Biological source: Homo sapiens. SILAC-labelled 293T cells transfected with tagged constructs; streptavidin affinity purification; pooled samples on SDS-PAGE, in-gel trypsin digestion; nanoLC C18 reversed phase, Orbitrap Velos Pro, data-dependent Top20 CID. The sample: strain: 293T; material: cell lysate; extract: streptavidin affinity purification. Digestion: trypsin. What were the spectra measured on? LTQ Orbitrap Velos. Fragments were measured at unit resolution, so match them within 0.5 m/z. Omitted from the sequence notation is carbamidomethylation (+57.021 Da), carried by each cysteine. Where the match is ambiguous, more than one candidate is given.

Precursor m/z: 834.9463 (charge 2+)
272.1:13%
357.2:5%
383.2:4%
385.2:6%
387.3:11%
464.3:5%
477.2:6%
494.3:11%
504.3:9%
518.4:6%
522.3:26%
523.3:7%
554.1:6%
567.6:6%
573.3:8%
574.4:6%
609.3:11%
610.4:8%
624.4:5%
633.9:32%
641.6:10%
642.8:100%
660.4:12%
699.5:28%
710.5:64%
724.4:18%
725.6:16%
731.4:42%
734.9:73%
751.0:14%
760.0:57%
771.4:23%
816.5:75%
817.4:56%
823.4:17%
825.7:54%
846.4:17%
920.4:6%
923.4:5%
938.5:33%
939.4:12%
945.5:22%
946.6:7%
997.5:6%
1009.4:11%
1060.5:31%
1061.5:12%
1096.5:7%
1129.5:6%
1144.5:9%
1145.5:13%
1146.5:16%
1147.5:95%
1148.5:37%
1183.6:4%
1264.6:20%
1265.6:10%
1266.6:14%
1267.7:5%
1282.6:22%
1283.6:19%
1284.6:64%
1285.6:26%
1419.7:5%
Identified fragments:
387.3: y3 +HVK[Label:2H(4)]
573.3: y5 +SV
660.4: y6 +S
731.4: y7 +A
846.4: y8 +D
945.5: y9 +V
1060.5: y10 +D
1147.5: y11 +S
1284.6: y12 +H
642.8: y12++
699.5: y13++ +I
734.9: y14++ +A
272.1: b3 +TVA
385.2: b4 +I
522.3: b5 +H
609.3: b6 +S
724.4: b7 +D
823.4: b8 +V
938.5: b9 +D
1009.4: b10 +A
1096.5: b11 +S
1183.6: b12 +S
1282.6: b13 +V
1419.7: b14 +H
710.5: b14++
760.0: b15++ +V
464.3: y9-H2O++
1129.5: y11-H2O
1266.6: y12-H2O
504.3: b5-H2O
920.4: b9-H2O
1264.6: b13-H2O
357.2: a4
494.3: a5
825.7: precursor-H2O++
523.3: b5 M+1
939.4: b9 M+1
946.6: y9 M+1
1061.5: y10 M+1
1148.5: y11 M+1
1265.6: b13-H2O M+1
1283.6: b13 M+1
1285.6: y12 M+1
Potential peptides:
- TVAIHSDVDASSVHVK[Label:2H(4)] - firm, 99%
Modified residues: a SILAC label on K16
Backbone bonds with an ion: 14 of 15
From protein: Propionyl-CoA carboxylase alpha chain, mitochondrial (PCCA, P05165)
Measured neutral mass: 1667.878 Da